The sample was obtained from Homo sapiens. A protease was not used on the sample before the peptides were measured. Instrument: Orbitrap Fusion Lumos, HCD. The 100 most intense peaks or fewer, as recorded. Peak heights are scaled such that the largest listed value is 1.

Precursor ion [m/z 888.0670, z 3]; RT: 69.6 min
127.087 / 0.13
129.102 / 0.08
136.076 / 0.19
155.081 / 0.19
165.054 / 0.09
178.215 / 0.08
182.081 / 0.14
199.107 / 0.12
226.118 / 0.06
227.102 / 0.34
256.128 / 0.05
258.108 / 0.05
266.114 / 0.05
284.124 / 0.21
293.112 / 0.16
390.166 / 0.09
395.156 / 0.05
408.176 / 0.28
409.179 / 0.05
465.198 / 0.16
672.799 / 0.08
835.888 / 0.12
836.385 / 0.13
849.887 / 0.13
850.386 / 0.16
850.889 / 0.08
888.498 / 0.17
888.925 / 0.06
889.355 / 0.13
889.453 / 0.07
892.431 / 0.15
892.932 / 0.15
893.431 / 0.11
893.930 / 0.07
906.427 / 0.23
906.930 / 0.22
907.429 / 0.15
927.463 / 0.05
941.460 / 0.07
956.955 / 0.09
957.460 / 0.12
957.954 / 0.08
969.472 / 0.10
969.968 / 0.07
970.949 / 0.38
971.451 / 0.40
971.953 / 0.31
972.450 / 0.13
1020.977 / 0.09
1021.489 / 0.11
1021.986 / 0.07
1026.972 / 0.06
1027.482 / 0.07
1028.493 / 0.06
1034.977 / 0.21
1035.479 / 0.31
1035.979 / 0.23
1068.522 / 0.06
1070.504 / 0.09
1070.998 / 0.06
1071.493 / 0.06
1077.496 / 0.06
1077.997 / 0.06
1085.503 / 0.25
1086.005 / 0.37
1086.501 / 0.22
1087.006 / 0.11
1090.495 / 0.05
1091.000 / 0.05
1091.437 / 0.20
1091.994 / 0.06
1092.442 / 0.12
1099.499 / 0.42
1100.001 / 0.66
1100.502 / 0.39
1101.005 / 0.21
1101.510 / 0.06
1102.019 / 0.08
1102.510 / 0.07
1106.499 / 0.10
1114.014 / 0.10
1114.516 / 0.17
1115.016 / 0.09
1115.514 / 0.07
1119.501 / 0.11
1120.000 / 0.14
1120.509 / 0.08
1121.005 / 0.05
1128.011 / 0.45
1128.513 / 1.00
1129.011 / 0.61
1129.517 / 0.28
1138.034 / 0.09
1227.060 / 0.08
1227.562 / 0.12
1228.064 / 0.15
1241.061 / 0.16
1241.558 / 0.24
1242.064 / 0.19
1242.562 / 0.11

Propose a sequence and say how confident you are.
DSDAASQRMEPRAPWIEQEGPEY [0.99]

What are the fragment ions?
y1 +Y = 182.081, y3 +PE = 408.176, y4 +G = 465.198, b10 = 1091.437, b12++ +PR = 672.799, b15++ +APW = 849.887, b16++ +I = 906.427, b17++ +E = 970.949, b18++ +Q = 1034.977, b19++ +E = 1099.499, b20++ +G = 1128.011, b22++ +PE = 1241.061, y2-H2O = 293.112, y3-H2O = 390.166, b19-H2O++ = 1090.495, b20-NH3++ = 1119.501, internal-GP-CO = 127.087, internal-GP = 155.081, internal-EP-CO = 199.107, internal-EP = 227.102, internal-EQ = 258.108, internal-EGP-H2O = 266.114, internal-EGP = 284.124, imm(Y) = 136.076, y3 isotope = 409.179, b15++ isotope = 850.386, b15++ 2nd isotope = 850.889, b16++ isotope = 906.930, b16++ 2nd isotope = 907.429, b17++ isotope = 971.451, b17++ 2nd isotope = 971.953, b17++ 3rd isotope = 972.450, b18++ isotope = 1035.479, b18++ 2nd isotope = 1035.979, b19-H2O++ isotope = 1091.000, b10 isotope = 1092.442, b19++ isotope = 1100.001, b19++ 2nd isotope = 1100.502, b19++ 3rd isotope = 1101.005, b20-NH3++ isotope = 1120.000, b20-NH3++ 2nd isotope = 1120.509, b20-NH3++ 3rd isotope = 1121.005, b20++ isotope = 1128.513, b20++ 2nd isotope = 1129.011, b20++ 3rd isotope = 1129.517, b22++ isotope = 1241.558, b22++ 2nd isotope = 1242.064, b22++ 3rd isotope = 1242.562

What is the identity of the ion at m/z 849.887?
The ion at m/z 849.887 is b15++, corresponding to the first 15 residues (DSDAASQRMEPRAPW), charge 2+.

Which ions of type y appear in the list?
y1, y3 and y4.

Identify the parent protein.
HLA class I histocompatibility antigen, A alpha chain (HLA-A, P04439), residues 61 to 83.

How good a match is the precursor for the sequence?
The calculated m/z is 888.0661, so the error is +1.0 ppm.